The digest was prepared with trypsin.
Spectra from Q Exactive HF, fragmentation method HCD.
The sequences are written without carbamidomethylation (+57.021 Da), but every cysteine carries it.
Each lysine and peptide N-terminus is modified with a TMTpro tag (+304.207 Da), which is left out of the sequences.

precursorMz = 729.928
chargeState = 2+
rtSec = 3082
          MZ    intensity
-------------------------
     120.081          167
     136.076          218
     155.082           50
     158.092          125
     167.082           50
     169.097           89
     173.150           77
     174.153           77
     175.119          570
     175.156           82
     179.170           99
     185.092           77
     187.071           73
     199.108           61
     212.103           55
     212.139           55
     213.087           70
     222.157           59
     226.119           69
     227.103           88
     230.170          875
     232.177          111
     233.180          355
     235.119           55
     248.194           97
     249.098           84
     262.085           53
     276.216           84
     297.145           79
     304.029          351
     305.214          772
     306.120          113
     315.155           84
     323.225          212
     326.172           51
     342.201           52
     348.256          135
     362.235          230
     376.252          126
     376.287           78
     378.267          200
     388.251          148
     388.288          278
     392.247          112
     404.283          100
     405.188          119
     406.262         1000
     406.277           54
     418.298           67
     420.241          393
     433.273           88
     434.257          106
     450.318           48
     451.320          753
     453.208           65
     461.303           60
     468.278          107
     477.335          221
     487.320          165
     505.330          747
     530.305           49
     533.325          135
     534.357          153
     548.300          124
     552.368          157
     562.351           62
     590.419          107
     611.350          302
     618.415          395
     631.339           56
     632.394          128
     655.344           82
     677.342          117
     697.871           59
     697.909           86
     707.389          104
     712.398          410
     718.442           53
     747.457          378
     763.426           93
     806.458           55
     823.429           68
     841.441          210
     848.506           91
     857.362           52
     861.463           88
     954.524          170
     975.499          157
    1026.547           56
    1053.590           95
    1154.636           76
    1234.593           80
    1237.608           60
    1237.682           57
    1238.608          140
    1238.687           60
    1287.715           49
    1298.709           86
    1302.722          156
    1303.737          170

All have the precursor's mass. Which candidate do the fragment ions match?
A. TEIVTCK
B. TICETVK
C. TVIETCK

The answer is C. b and y ions matched in the spectrum: 7 for A, 3 for B and 11 for C.

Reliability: 0.99
Fragment assignments:
y1 451.320
y2 611.350
y3 712.398
y4 841.441
y5 954.524
y6 1053.590
b1 406.262
b2 505.330
b3 618.415
b4 747.457
b5 848.506
y4-H2O 823.429
b2-H2O 487.320
a1 378.267
a2 477.335
a3 590.419
internal VIE 342.201
tag ion 305.214